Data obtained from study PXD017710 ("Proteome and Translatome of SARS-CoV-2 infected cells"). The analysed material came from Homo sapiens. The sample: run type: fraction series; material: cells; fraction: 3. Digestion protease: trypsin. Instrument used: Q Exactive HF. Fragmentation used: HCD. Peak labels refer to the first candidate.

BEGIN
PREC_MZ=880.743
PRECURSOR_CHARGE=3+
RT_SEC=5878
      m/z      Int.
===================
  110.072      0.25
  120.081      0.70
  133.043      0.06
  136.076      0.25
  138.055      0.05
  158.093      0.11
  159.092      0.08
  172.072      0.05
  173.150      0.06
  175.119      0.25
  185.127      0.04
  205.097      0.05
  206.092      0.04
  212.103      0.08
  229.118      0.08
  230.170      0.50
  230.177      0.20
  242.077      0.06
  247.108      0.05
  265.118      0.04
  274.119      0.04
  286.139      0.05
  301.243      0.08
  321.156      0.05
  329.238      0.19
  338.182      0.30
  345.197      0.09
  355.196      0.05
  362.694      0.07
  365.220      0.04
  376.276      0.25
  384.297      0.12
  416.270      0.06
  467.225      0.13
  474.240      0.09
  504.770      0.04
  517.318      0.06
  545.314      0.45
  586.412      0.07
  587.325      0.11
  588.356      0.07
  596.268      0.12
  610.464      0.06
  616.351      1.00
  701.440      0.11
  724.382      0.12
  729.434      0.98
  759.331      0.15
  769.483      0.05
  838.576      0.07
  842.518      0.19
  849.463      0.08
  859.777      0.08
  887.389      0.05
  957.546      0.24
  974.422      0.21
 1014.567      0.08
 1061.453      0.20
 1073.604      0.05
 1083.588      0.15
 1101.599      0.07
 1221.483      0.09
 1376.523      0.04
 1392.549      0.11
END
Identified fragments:
mz,ion
120.081,immonium F
133.043,immonium C(cam)
136.076,immonium Y
158.093,y1-NH3
172.072,internal-GN
175.119,y1
185.127,internal-AL
205.097,internal-FG
229.118,internal-LD
230.170,tag ion
286.139,internal-LDG
301.243,a1
321.156,y2-NH3
329.238,b1
338.182,y2
416.270,b2
467.225,y3
517.318,a3
545.314,b3
588.356,a4
596.268,y4
616.351,b4
701.440,a5
729.434,b5
759.331,y5
842.518,b6
887.389,y6
957.546,b7
974.422,y7
1014.567,b8
1061.453,y8
1073.604,a9
1083.588,b9-H2O
1101.599,b9
1221.483,y9
1392.549,y11
Best match: [TMT6plex]-VSEALLDGSFGNC[Carbamidomethyl]SSQYEEYR
Confidence: high, 99%
Mods: a TMT 6/10/11-plex tag on the N-terminus and carbamidomethylation on C13
Intensity explained: 75%
Bond coverage: 19 of 20
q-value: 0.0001
Source protein: N-alpha-acetyltransferase 16, NatA auxiliary subunit (NAA16, Q6N069)
Organism: Homo sapiens
Observed mass: 2639.207 Da